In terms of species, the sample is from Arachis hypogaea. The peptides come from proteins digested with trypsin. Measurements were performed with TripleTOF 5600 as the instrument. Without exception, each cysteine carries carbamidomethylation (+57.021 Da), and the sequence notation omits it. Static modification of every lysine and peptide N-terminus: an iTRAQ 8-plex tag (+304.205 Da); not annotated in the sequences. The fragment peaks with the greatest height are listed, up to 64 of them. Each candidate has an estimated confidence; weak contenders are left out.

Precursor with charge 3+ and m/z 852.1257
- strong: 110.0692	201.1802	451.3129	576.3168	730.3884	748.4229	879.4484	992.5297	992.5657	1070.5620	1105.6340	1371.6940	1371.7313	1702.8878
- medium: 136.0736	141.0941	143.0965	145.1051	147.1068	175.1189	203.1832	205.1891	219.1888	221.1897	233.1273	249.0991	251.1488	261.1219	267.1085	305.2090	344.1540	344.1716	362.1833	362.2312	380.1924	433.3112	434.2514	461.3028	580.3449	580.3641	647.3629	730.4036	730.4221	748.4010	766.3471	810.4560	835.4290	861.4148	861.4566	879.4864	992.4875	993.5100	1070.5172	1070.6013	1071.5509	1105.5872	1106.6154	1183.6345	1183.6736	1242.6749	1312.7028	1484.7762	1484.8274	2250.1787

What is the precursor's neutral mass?
Mass (neutral) 2553.355 Da, computed as (m/z − 1.00728) × 3.

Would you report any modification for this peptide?
Negative.

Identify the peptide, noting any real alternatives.
GVDATMILHELPYTEEK, 99%

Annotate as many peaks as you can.
- immonium H, 110.0692
- immonium Y, 136.0736
- PY-CO internal, 233.1273
- HE-H2O internal, 249.0991
- LH internal, 251.1488
- PY internal, 261.1219
- HE internal, 267.1085
- LHE-H2O internal, 362.1833
- b1, 362.2312
- LHE internal, 380.1924
- a2, 433.3112
- y1, 451.3129
- b2, 461.3028
- y2, 580.3641
- b4, 647.3629
- b5-H2O, 730.4036
- b5, 748.4229
- y4, 810.4560
- b6-H2O, 861.4566
- b6, 879.4484
- b7, 992.5297
- y6, 1070.5620
- b8, 1105.6340
- y7, 1183.6345
- b9, 1242.6749
- y8, 1312.7028
- b10, 1371.7313
- b11, 1484.8274

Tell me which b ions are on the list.
b1, b2, b4, b5, b6, b7, b8, b9, b10 and b11.

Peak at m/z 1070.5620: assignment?
m/z 1070.5620 corresponds to y6, i.e. the last 6 residues (PYTEEK), charge 1+.